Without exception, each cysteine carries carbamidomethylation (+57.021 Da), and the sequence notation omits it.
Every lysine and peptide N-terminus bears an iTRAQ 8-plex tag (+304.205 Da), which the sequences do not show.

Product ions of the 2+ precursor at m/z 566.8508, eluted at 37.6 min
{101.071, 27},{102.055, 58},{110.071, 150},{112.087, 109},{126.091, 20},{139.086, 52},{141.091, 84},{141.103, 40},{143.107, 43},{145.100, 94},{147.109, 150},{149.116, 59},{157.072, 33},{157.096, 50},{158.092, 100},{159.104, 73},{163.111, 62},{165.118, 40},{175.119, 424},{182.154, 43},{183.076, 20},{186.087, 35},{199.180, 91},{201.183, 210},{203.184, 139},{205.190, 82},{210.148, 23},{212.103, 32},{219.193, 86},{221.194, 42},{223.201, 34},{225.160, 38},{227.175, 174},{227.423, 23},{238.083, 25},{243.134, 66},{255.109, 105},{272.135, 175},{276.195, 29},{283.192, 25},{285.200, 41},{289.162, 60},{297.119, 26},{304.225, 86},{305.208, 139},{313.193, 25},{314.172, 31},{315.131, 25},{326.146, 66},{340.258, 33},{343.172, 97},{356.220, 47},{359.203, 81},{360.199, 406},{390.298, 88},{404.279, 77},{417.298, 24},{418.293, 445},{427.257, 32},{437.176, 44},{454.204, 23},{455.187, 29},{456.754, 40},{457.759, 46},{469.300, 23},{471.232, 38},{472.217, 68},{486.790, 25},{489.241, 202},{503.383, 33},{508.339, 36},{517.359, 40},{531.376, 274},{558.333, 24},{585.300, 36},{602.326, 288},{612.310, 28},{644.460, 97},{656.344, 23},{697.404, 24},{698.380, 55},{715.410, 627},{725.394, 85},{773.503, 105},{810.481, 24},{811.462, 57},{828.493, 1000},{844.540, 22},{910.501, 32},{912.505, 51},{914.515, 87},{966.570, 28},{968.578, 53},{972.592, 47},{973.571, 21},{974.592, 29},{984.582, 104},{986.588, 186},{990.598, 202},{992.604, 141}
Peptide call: ILIEANR [about even, 50%]; or LLLEANR [about even, 50%]
These differ only by I and L, which have the same mass.
Explained peaks under the best match:
715.410,y6
418.293,b1
175.119,y1
360.199,y3
602.326,y5
531.376,b2
489.241,y4
272.135,y2-NH3
112.087,R-NH3 immonium
773.503,b4
158.092,y1-NH3
343.172,y3-NH3
644.460,b3
390.298,a1
472.217,y4-NH3
289.162,y2
102.055,E immonium
698.380,y6-NH3
356.220,internal LIE
471.232,y4-H2O
585.300,y5-NH3
503.383,a2
427.257,internal LIEA
314.172,internal IEA
297.119,internal EAN-H2O
315.131,internal EAN
558.333,parent-NH3++
697.404,y6-H2O
844.540,b5

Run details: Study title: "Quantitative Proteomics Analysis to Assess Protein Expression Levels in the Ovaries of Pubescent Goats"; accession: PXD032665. The sample originates from Capra hircus. Recorded for this sample: strain: Anhui white goat; material: ovary; itraq mix: prepubertal and pubertal ovaries. The proteins were cleaved with trypsin. Instrument for these spectra: Q Exactive HF.